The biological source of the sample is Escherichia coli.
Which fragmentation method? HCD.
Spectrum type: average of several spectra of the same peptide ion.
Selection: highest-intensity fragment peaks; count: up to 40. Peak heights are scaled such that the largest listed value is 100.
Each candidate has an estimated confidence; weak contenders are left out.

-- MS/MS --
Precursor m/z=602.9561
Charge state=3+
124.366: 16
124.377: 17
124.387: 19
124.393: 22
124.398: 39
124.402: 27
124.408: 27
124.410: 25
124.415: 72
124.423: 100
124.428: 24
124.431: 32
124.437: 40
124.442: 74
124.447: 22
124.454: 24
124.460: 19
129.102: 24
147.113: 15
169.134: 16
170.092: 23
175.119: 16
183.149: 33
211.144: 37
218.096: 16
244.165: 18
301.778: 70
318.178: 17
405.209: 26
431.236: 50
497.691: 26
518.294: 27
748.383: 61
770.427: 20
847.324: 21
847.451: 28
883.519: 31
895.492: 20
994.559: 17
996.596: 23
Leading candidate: NMSDGINDLVTELSGNK
Est. probability: 90%
Chemical formula: C73H123N21O30S
Intensity explained: 19%
Backbone bonds with an ion: 7 of 16
Residues whose order the peaks leave open: N1-D8, T11-E12, G15-N16
Assigned peaks:
y1: 147.113
y3: 318.178
y4: 405.209
y5: 518.294
y7: 748.383
y8: 847.451
b8: 847.324
y1-H2O: 129.102
a2: 218.096